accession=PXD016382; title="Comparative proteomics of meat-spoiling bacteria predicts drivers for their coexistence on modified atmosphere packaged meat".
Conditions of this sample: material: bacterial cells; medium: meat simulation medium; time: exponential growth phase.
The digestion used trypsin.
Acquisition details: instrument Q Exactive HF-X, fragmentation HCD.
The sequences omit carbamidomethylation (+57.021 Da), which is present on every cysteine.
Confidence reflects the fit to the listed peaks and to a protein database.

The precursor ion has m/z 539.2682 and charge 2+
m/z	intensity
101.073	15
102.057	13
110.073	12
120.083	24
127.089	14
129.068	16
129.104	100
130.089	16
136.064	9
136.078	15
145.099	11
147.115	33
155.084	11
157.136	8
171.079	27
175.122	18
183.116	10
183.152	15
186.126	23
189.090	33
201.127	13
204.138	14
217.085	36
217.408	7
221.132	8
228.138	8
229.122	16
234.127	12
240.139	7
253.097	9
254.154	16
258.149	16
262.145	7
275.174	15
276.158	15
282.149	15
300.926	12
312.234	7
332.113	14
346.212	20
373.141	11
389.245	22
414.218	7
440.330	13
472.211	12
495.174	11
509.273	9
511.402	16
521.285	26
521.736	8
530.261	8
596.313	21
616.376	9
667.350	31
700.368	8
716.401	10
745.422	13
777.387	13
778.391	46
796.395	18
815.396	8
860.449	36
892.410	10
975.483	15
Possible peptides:
* [-18.0106]-EAVEASYAAGK (possible, 40%)
Measured neutral mass: 1076.522 Da
Explained peaks: 102.057 imm E | 129.104 y1-H2O+ | 130.089 y1-NH3+ | 136.078 imm Y | 147.115 y1+ | 155.084 a2+ | 186.126 y2-H2O+ | 204.138 y2+ | 254.154 a3+ | 258.149 y3-NH3+ | 275.174 y3+ | 282.149 b3+ | 346.212 y4+ | 530.261 precursor-H2O++ | 596.313 y6+ | 667.350 y7+ | 778.391 y8-H2O+ | 796.395 y8+